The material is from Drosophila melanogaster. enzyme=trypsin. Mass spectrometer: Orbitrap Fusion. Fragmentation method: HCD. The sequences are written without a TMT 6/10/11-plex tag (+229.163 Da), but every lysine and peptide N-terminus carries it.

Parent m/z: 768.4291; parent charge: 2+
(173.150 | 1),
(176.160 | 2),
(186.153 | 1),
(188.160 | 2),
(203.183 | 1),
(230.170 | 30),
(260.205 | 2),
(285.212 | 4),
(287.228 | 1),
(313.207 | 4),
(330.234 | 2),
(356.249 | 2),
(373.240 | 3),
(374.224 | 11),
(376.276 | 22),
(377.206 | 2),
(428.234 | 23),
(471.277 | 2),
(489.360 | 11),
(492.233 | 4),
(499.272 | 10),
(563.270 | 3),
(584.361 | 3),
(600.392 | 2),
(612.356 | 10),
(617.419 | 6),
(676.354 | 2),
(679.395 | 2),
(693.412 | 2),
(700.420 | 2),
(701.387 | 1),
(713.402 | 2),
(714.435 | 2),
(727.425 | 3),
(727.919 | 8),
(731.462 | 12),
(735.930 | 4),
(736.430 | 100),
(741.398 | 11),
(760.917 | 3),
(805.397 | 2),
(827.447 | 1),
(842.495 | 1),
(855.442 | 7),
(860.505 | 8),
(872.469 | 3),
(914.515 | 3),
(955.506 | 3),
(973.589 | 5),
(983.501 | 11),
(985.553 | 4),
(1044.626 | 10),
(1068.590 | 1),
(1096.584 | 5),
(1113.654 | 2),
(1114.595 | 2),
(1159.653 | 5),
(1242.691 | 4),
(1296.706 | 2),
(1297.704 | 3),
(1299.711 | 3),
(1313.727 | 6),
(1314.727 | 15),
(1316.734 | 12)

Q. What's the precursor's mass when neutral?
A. 1534.844 Da, which is the difference m/z − 1.00728 multiplied by 2.

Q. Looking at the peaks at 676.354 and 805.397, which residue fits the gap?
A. Peak-to-peak difference 129.043; matches glutamate (E), residue mass 129.043.

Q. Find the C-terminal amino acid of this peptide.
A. Lysine, K.

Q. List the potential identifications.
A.
  M[+15.9949]DALENQLK	firm, 99%

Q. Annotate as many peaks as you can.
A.
tag ion 230.170
y1 376.276
b1 377.206
b2-CH4SO 428.234
y2 489.360
b2 492.233
b3-CH4SO 499.272
b3 563.270
y3-NH3 600.392
b4-CH4SO 612.356
y3 617.419
b4 676.354
y4-NH3 714.435
y4 731.462
parent-CH4SO++ 736.430
b5-CH4SO 741.398
b5 805.397
y5-H2O 842.495
b6-CH4SO 855.442
y5 860.505
y6 973.589
b7-CH4SO 983.501
y7 1044.626
b8-CH4SO 1096.584
y8 1159.653

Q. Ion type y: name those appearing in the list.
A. y1, y2, y3, y4, y5, y6, y7 and y8.

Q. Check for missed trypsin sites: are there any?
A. There are none.

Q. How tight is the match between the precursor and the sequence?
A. The mass error is +0.4 ppm, as the calculated m/z is 768.4288.

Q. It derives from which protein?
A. Tropomyosin-1, isoforms 33/34 (Tm1, P49455), residues 141 to 149; the same sequence is also encoded elsewhere (other genes: 2).